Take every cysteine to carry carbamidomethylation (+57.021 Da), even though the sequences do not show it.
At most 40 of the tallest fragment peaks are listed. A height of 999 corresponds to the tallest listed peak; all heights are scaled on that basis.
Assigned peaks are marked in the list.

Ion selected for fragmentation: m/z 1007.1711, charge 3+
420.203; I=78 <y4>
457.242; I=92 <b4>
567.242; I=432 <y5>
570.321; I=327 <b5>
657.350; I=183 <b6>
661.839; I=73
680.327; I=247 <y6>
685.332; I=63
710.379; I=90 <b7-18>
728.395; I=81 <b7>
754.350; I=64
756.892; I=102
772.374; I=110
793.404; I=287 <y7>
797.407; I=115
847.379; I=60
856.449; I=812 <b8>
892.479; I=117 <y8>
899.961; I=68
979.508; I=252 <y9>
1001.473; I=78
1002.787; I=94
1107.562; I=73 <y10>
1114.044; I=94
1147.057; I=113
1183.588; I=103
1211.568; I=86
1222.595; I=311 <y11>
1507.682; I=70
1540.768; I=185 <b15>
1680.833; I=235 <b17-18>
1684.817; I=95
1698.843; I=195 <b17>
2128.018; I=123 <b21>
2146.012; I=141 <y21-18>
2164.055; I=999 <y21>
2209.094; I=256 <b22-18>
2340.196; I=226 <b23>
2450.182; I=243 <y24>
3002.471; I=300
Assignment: NTLQLSAQPGSLCGLSAVDQSVLIM[+15.9949]ESGK [99%]
Formula: C126H215N35O46S2 | Matched intensity: 78% | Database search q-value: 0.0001 | Precursor neutral mass: 3018.491 Da | Residues the ladder does not order: N1-Q4, P9-L15, S16-A17, E26-K29

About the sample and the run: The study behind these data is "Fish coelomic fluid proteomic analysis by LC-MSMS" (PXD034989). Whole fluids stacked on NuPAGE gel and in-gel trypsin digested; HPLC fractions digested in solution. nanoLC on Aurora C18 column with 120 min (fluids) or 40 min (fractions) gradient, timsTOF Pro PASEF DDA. The digest was prepared with trypsin. Measurements were performed with timsTOF Pro as the instrument.